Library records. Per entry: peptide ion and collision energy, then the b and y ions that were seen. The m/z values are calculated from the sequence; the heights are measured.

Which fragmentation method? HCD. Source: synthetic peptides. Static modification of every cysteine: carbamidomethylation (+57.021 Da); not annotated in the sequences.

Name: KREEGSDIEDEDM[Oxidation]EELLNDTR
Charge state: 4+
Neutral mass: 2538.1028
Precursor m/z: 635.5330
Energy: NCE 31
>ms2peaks
1403.592(3%) [b(12)], 1288.565(2%) [b(11)], 1159.523(6%) [b(10)], 1044.496(9%) [b(9)], 989.490(14%) [y(8)], 961.402(12%) [b(16)++], 915.453(10%) [b(8)], 904.860(45%) [b(15)++]
860.447(29%) [y(7)], 840.339(38%) [b(14)++], 802.369(21%) [b(7)], 775.817(29%) [b(13)++], 731.405(68%) [y(6)], 702.300(64%) [b(12)++], 687.342(3%) [b(6)], 644.786(16%) [b(11)++]
618.321(100%) [y(5)], 600.310(3%) [b(5)], 580.265(31%) [b(10)++], 560.562(2%) [b(14)+++], 543.289(4%) [b(4)], 522.751(18%) [b(9)++], 517.547(4%) [b(13)+++], 505.237(71%) [y(4)]
458.230(14%) [b(8)++], 401.688(24%) [b(7)++], 391.194(12%) [y(3)], 366.206(2%) [y(6)++], 309.664(5%) [y(5)++], 276.167(75%) [y(2)], 175.119(8%) [y(1)]
//

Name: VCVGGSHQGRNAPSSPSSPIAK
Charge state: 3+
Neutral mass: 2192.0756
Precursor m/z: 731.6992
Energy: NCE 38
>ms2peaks
1047.511(8%) [y(21)++], 970.520(17%) [y(10)], 967.496(27%) [y(20)++], 917.961(44%) [y(19)++], 889.451(7%) [y(18)++], 883.405(8%) [b(18)++], 860.940(8%) [y(17)++], 825.367(14%) [b(8)]
817.424(8%) [y(16)++], 786.436(11%) [y(8)], 747.847(8%) [b(15)++], 704.331(20%) [b(14)++], 699.404(19%) [y(7)], 515.319(10%) [y(5)], 428.287(55%) [y(4)], 260.106(100%) [b(2)]
218.150(72%) [y(2)], 147.113(29%) [y(1)]
//

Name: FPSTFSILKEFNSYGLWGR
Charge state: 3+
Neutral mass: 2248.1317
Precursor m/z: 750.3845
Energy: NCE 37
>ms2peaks
1469.754(52%) [y(12)], 1356.670(69%) [y(11)], 1228.575(100%) [y(10)], 1099.532(94%) [y(9)], 1003.013(15%) [y(17)++], 959.497(9%) [y(16)++], 952.464(70%) [y(8)], 838.421(75%) [y(7)]
751.389(50%) [y(6)], 678.838(19%) [y(11)++], 588.325(68%) [y(5)], 531.304(16%) [y(4)], 433.208(15%) [b(4)], 418.220(32%) [y(3)], 332.160(13%) [b(3)], 245.128(37%) [b(2)]
232.140(14%) [y(2)], 175.119(75%) [y(1)]
//

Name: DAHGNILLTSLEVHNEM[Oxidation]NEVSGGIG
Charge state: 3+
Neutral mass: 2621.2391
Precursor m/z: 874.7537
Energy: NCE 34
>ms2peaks
1264.653(22%) [b(12)], 1218.595(18%) [y(23)++], 1067.497(65%) [b(19)++], 1002.976(23%) [b(18)++], 945.954(43%) [b(17)++], 935.495(21%) [b(9)], 872.437(46%) [b(16)++], 834.447(63%) [b(8)]
807.915(16%) [b(15)++], 721.363(87%) [b(7)], 608.279(100%) [b(6)], 495.195(57%) [b(5)], 489.267(11%) [y(6)], 417.727(20%) [b(8)++], 390.198(29%) [y(5)], 381.152(37%) [b(4)]
324.130(85%) [b(3)], 303.166(12%) [y(4)], 189.123(58%) [y(2)], 187.071(26%) [b(2)]
//

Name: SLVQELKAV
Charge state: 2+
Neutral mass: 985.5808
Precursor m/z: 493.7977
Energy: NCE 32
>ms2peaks
869.509(5%) [b(8)], 786.472(41%) [y(7)], 687.404(44%) [y(6)], 670.377(45%) [b(6)], 559.345(37%) [y(5)], 557.293(5%) [b(5)], 430.302(21%) [y(4)], 393.740(8%) [y(7)++]
317.218(38%) [y(3)], 300.192(10%) [b(3)], 201.123(100%) [b(2)], 189.123(16%) [y(2)], 118.086(19%) [y(1)]
//

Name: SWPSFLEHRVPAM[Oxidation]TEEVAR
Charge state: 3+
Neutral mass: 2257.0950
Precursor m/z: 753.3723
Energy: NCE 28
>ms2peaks
1019.483(4%) [y(9)], 992.999(100%) [y(17)++], 944.473(18%) [y(16)++], 900.957(11%) [y(15)++], 827.422(14%) [y(14)++], 770.880(13%) [y(13)++], 718.356(1%) [b(6)], 706.359(18%) [y(12)++]
637.830(4%) [y(11)++], 620.317(1%) [b(10)++], 510.245(2%) [y(9)++], 474.267(1%) [y(4)], 274.119(33%) [b(2)], 175.119(6%) [y(1)]
//